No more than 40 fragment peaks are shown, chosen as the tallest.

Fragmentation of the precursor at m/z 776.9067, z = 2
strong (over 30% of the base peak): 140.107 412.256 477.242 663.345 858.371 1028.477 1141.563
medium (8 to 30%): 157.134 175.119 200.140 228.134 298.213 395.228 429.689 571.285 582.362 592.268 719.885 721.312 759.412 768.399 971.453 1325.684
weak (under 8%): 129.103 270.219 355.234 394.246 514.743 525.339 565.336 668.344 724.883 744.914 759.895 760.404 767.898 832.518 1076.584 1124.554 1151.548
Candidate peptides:
1. NLK[Propionyl]LGIHEDSTNR (prob. 0.90)
Molecular formula: C65H109N21O23
Mass error: -1.1 ppm
Share of listed intensity explained: 79%
Bonds covered: 10 of 12
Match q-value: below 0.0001
Observed mass: 1551.799 Da
Fragment annotation: y1 = 175.119, a2 = 200.140, b2 = 228.134, int LK[Propionyl]-CO = 270.219, int LK[Propionyl] = 298.213, int K[Propionyl]LG = 355.234, b3-H2O = 394.246, b3-NH3 = 395.228, b3 = 412.256, y7^2+ = 429.689, y4 = 477.242, y9^2+ = 514.743, b4 = 525.339, b5-NH3 = 565.336, y10^2+ = 571.285, b5 = 582.362, y5 = 592.268, y11^2+ = 663.345, y12^2+ = 719.885, y6 = 721.312, precursor-H2O^2+ = 767.898, precursor-NH3^2+ = 768.399, y7 = 858.371, y8 = 971.453, y9 = 1028.477, b9 = 1076.584, y10 = 1141.563, y11 = 1325.684

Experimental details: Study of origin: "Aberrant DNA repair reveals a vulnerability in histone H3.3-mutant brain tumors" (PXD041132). Species of origin: Homo sapiens. Sample details: strain: U2OS; material: cells (histone gel bands from total extract). Proteins were cut into peptides with trypsin. Instrument: Q Exactive HF (fragmentation by HCD).